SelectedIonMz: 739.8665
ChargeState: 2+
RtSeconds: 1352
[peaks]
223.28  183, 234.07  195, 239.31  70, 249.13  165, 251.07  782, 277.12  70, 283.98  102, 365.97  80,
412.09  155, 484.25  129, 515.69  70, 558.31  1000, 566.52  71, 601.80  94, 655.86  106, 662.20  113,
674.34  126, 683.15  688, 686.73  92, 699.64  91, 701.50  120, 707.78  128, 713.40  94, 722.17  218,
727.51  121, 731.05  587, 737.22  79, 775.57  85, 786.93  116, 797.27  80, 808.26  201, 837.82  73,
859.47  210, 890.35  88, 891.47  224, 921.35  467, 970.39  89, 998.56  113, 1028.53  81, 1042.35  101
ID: IHN[Deamidated]AENIQPGEQK (prob. 0.95)
Modified residues: deamidation on N3 | Chemical formula: C62H99N19O23 | Theoretical neutral mass: 1477.7161 Da | Explained intensity: 52% | Bond coverage: 5 of 12 | Protein match: Eukaryotic translation initiation factor 4 gamma 1 (Eif4g1, Q6NZJ6) | Location: 585-597 | Protein's organism: Mus musculus
Assignments: 558.31 is y_5, 251.07 is b_2, 683.15 is y_12 2+, 731.05 is precursor-H2O 2+, 921.35 is b_8, 223.28 is a_2, 662.20 is b_6-H2O, 1042.35 is y_9, 365.97 is b_3

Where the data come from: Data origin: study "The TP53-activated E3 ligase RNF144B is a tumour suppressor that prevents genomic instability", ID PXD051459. Sample species: Mus musculus. Sample conditions: material: oncogene-expressing (E1A, HRas G12V) mouse embryonic fibroblasts; genotype: control shRNA (Renilla); medium: DMEM with 10% FBS. The peptides come from proteins digested with trypsin. Setup: Orbitrap Eclipse, HCD. MS2 resolution: low (0.5 m/z tolerance).